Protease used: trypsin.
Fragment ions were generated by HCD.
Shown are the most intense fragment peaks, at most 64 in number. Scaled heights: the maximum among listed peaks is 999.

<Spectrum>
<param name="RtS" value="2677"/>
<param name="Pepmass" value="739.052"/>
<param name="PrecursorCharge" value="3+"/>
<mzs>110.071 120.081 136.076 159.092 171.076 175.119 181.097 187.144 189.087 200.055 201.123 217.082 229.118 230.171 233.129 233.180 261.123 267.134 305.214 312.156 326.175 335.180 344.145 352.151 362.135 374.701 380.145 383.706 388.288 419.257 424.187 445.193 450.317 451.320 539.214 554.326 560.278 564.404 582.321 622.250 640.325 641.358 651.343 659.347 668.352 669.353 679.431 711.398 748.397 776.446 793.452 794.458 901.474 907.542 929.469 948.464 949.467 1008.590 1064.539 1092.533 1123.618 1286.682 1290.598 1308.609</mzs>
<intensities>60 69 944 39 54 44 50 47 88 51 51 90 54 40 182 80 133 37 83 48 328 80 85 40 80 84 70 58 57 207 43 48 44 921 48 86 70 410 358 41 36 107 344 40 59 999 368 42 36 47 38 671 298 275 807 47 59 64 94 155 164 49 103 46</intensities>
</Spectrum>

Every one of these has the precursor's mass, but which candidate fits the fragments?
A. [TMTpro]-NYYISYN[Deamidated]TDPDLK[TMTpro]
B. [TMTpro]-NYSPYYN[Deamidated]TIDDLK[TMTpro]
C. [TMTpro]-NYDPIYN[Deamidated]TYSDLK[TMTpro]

Option B: [TMTpro]-NYSPYYN[Deamidated]TIDDLK[TMTpro]. Matched b and y ions stand at 5 for A, 14 for B and 5 for C.

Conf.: confident
Peak labels: 136.076 is immonium Y, 189.087 is internal-N[Deamidated]T-CO, 201.123 is internal-ID-CO, 217.082 is internal-N[Deamidated]T, 229.118 is internal-ID, 233.129 is internal-PY-CO, 261.123 is internal-PY, 305.214 is tag ion, 344.145 is internal-IDD, 362.135 is internal-YN[Deamidated]T-H2O, 380.145 is internal-YN[Deamidated]T, 419.257 is b1, 424.187 is internal-PYY, 445.193 is internal-N[Deamidated]TID, 451.320 is y1, 539.214 is internal-PYYN[Deamidated], 554.326 is a2, 564.404 is y2, 582.321 is b2, 641.358 is a3, 651.343 is b3-H2O, 669.353 is b3, 679.431 is y3, 748.397 is b4-H2O, 776.446 is y4-H2O, 794.458 is y4, 901.474 is a5, 907.542 is y5, 929.469 is b5, 1008.590 is y6, 1064.539 is a6, 1092.533 is b6, 1123.618 is y7, 1286.682 is y8, 1290.598 is b8-H2O, 1308.609 is b8